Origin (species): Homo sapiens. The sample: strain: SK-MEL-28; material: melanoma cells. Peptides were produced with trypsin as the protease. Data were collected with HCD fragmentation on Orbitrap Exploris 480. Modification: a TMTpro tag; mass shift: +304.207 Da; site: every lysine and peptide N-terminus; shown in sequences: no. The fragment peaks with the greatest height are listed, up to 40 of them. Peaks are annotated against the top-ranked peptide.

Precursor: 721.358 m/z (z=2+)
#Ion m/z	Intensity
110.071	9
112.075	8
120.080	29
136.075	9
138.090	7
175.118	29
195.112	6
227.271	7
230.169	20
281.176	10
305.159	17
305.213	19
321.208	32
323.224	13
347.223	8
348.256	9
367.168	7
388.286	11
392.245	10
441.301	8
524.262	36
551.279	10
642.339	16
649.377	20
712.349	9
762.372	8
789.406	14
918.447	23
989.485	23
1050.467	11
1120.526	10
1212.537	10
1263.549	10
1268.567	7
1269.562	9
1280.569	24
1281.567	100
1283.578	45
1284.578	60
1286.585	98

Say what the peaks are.
F immonium (120.080) | Y immonium (136.075) | y1 (175.118) | y2-NH3 (305.159) | tag ion (305.213) | b1 (392.245) | y4 (524.262) | b3 (642.339) | precursor-H2O 2+ (712.349) | b4 (789.406) | b5 (918.447) | b6 (989.485) | y8 (1050.467) | b7 (1120.526)

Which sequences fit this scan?
SSYFEAMFR
Confidence: 99%
Close rivals: nothing close

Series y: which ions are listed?
y1, y4 and y8.

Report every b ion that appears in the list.
b1, b3, b4, b5, b6 and b7.

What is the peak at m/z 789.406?
The ion b4 gives the peak at m/z 789.406; it corresponds to the first 4 residues (SSYF), charge 1+.

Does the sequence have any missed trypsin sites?
It has none.